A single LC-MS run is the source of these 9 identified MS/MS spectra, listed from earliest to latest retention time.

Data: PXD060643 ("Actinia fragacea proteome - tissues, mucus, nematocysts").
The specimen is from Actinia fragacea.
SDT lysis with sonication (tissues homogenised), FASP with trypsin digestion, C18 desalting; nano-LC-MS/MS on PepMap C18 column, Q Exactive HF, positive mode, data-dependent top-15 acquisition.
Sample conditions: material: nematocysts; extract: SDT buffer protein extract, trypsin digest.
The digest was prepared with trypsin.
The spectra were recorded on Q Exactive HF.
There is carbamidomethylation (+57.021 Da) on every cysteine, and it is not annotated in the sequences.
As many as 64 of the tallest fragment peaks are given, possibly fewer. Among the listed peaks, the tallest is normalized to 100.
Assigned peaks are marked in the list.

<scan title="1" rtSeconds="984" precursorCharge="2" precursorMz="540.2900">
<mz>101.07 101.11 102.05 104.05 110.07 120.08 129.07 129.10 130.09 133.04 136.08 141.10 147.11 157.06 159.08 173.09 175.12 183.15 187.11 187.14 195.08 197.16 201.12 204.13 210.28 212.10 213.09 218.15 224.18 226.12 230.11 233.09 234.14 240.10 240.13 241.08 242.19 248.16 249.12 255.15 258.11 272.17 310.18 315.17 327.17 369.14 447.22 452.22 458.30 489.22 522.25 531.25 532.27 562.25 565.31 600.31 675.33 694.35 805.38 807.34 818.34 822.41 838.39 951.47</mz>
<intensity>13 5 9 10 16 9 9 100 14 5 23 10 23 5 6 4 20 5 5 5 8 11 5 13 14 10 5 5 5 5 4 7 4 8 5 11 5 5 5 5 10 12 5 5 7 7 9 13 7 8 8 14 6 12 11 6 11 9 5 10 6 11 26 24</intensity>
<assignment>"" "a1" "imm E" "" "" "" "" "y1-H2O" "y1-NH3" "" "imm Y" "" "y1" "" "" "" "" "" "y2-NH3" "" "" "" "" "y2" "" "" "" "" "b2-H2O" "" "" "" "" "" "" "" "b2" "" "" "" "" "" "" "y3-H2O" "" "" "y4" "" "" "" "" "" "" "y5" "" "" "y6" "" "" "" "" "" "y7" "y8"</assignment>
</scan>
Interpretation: KLYLDNEGK
Estimated probability: 0.99
PTMs: none | Calculated mass: 1078.5659 Da | Error: -0.4 ppm | From protein: Glutamyl aminopeptidase-like (LOC116299876, A0A6P8IDN8)
Likely co-fragmented peptide: QEQELYNR [z=2] - y1 175.12, b2 258.11, y3 452.22, y4 565.31, y5 694.35, y6 822.41

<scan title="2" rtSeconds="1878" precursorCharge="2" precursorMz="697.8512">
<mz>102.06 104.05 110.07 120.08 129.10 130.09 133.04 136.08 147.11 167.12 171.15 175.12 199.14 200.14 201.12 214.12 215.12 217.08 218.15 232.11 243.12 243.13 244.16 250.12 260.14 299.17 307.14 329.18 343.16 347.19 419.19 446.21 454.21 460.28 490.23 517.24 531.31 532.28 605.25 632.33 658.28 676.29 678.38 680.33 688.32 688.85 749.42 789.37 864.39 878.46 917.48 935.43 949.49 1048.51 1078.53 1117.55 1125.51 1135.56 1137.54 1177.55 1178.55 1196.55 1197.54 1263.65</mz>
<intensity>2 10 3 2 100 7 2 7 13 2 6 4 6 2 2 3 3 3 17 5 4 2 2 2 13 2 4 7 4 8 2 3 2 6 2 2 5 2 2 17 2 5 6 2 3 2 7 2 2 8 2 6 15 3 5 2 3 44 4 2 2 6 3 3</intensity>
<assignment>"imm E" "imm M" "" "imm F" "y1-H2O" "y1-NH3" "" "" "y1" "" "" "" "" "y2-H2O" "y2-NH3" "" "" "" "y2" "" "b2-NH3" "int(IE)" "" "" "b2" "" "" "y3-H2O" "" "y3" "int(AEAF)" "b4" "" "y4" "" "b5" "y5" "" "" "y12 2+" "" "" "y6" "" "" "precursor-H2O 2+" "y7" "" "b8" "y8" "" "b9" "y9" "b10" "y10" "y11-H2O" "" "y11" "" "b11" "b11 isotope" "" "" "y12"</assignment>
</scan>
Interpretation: MKGEAEAFAIEAK
Estimated probability: 0.99
PTMs: none | Calculated mass: 1393.6912 Da | Error: -2.4 ppm | From protein: Flotillin-1-like (LOC116308665, A0A6P8JF55)

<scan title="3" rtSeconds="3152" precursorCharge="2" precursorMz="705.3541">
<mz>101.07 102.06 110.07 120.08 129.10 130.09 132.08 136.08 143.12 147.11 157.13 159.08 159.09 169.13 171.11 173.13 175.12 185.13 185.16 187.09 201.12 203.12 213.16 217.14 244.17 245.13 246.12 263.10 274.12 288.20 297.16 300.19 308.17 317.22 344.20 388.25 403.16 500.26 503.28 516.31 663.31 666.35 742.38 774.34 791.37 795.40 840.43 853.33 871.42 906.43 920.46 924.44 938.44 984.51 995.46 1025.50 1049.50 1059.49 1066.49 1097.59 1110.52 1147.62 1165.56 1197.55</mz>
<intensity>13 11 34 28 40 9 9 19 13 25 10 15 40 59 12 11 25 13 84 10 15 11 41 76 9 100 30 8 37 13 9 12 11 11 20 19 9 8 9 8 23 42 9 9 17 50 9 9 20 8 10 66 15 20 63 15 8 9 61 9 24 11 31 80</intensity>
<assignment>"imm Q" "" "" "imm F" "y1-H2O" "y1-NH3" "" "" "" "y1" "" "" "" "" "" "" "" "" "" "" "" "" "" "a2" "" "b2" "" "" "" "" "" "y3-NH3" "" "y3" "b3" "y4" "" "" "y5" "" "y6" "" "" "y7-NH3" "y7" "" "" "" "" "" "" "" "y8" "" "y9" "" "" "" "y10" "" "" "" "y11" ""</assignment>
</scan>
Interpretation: LMVAGFQCDAGLK
Estimated probability: 0.90
PTMs: only the fixed ones | Calculated mass: 1408.6843 Da | Error: +6.6 ppm | From protein: Aminopeptidase (LOC116303099, A0A6P8IPN2)

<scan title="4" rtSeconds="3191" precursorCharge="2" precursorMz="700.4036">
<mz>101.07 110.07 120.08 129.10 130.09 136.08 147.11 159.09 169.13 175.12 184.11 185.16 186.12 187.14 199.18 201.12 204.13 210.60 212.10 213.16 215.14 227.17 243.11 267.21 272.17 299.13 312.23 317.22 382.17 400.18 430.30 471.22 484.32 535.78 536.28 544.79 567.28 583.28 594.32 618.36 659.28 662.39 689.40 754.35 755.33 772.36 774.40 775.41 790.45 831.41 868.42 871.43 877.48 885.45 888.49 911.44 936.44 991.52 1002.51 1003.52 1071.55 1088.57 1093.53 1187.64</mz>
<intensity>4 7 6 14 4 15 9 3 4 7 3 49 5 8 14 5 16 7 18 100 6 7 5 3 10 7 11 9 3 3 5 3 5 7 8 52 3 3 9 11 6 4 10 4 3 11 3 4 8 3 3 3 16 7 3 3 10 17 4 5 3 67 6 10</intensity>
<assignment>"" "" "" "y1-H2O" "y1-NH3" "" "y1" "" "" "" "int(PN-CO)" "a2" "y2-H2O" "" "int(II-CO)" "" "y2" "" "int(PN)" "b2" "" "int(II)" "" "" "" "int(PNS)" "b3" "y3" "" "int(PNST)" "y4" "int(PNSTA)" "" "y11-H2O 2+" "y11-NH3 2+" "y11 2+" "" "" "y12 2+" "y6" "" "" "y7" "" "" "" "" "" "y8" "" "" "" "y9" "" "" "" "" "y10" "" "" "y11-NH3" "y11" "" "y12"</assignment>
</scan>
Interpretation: IVVPNSTAGMIIGK
Estimated probability: 0.99
PTMs: none | Calculated mass: 1398.7905 Da | Error: +1.6 ppm | From protein: RNA-binding protein Nova-1-like isoform X1 (LOC116301726, A0A6P8IIV0)

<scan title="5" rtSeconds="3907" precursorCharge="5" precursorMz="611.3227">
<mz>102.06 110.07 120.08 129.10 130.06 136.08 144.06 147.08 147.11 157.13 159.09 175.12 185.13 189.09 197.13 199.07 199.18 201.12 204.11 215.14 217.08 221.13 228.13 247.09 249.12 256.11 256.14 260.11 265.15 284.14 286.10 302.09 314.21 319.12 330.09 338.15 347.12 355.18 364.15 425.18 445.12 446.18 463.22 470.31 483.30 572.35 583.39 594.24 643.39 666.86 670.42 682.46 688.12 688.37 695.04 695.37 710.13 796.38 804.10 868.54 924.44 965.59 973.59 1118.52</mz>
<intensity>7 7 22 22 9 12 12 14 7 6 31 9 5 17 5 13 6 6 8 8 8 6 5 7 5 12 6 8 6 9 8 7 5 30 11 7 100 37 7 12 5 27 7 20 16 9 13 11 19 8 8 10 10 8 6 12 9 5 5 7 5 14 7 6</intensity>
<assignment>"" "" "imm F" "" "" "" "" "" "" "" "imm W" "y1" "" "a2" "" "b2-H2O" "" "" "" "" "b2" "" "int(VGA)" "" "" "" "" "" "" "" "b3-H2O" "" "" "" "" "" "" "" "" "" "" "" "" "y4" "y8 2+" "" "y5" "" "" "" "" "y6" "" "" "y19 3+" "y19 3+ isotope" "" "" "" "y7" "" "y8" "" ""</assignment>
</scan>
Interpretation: DTSPDKVNLGVGAFRDDDGKPWVLPVVR
Estimated probability: 0.90
PTMs: none | Calculated mass: 3051.5778 Da | Error: -0.2 ppm | From protein: Aspartate aminotransferase (LOC116291719, A0A6P8HQA5)

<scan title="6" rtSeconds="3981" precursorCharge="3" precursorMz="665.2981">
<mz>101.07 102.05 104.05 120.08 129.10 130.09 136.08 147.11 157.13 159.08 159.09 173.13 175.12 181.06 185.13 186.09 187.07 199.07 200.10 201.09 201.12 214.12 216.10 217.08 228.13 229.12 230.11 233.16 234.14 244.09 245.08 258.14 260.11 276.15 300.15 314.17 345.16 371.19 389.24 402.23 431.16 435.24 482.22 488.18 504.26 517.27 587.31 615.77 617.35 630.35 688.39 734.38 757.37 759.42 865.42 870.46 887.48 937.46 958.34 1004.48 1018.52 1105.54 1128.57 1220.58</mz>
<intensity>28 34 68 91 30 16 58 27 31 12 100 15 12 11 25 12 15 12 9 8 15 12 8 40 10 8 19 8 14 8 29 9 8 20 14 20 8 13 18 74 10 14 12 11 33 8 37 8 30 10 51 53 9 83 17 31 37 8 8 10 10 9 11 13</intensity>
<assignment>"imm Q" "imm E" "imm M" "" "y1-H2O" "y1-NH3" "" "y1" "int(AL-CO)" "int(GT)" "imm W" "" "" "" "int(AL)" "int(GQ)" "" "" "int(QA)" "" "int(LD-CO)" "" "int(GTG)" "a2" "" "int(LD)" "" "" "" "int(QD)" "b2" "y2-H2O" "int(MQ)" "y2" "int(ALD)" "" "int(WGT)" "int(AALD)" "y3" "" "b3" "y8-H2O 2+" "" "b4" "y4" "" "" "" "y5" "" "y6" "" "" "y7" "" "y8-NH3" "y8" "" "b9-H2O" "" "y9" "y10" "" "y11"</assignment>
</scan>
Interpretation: DEWGTGQDSMQAALDLEK
Estimated probability: 0.99
PTMs: none | Calculated mass: 1992.8735 Da | Error: -0.5 ppm | From protein: Ferritin (LOC116295310, A0A6P8I236)

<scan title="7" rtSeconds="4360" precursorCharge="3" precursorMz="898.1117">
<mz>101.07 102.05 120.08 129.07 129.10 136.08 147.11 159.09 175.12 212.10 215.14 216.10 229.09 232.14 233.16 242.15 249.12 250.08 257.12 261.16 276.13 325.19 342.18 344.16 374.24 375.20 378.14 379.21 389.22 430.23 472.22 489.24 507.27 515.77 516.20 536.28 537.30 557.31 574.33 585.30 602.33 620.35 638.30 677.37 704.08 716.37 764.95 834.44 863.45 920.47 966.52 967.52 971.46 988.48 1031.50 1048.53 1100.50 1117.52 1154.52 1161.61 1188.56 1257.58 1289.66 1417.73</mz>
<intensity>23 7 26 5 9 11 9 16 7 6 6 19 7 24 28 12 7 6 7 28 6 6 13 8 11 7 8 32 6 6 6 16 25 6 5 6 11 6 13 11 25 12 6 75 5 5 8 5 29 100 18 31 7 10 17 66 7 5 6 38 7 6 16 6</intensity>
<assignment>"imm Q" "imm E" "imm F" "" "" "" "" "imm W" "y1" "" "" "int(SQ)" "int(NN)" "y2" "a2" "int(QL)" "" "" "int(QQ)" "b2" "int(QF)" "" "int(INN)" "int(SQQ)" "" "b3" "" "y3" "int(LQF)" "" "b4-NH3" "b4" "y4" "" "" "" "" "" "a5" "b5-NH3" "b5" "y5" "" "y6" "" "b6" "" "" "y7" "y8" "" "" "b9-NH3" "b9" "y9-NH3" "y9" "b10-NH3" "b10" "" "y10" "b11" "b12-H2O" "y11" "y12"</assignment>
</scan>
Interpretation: FINNINSNAEASQQLQGWGLQFGR
Estimated probability: 0.99
PTMs: none | Calculated mass: 2691.3154 Da | Error: -0.8 ppm | From protein: Piwi-like protein 1 (LOC116294737, A0A6P8HSQ4)

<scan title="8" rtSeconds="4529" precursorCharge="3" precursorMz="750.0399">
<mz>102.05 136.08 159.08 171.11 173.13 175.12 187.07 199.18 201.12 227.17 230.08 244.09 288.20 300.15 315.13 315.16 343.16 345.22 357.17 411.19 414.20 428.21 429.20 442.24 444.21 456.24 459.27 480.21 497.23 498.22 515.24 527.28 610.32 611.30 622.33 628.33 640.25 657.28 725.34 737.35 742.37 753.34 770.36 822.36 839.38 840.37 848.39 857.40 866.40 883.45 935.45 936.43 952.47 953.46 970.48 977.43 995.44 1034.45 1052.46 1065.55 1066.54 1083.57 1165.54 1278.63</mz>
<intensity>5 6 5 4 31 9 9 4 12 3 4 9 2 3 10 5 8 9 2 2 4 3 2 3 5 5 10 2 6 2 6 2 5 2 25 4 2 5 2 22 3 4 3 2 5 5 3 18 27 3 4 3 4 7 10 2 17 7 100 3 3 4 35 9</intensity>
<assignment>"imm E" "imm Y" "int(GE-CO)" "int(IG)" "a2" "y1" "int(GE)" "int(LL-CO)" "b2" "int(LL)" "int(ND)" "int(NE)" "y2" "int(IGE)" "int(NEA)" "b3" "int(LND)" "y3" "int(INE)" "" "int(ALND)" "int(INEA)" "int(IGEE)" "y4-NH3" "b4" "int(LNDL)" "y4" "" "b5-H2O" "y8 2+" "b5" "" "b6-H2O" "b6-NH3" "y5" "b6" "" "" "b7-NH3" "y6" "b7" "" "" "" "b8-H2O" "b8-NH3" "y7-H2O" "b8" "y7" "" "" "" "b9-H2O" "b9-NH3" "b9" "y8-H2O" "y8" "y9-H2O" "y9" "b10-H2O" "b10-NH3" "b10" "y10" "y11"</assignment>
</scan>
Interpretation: SINEALNDLLIGEEDYNGLR
Estimated probability: 0.99
PTMs: none | Calculated mass: 2247.1019 Da | Error: -1.8 ppm | From protein: Clathrin heavy chain (LOC116303332, A0A6P8IR16)

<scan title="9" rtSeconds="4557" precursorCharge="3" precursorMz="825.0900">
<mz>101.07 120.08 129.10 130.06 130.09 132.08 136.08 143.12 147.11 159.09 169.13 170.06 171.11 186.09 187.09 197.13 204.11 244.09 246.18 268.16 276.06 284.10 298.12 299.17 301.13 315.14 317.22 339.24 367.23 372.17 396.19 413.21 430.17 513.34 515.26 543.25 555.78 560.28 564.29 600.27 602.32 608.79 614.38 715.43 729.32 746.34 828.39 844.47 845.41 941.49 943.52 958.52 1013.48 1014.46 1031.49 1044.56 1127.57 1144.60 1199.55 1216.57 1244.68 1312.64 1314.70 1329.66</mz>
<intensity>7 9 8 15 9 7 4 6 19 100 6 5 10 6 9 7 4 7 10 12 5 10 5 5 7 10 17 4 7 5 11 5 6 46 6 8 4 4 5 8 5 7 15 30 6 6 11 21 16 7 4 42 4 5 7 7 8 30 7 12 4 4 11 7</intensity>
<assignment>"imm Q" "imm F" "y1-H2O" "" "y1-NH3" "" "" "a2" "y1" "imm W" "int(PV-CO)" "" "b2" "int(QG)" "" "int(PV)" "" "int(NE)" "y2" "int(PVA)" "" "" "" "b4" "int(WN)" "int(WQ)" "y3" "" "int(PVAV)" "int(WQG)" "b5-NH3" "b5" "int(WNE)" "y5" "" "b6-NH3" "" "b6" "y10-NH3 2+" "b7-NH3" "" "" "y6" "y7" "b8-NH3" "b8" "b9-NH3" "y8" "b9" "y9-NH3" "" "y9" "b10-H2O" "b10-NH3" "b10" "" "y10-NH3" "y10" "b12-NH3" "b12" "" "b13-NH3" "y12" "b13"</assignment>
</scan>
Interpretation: LGAGNFGEVWQGIWNETTPVAVK
Estimated probability: 0.99
PTMs: none | Calculated mass: 2472.2438 Da | Error: +1.8 ppm | From protein: Tyrosine-protein kinase (LOC116293580, A0A6P8HKI4)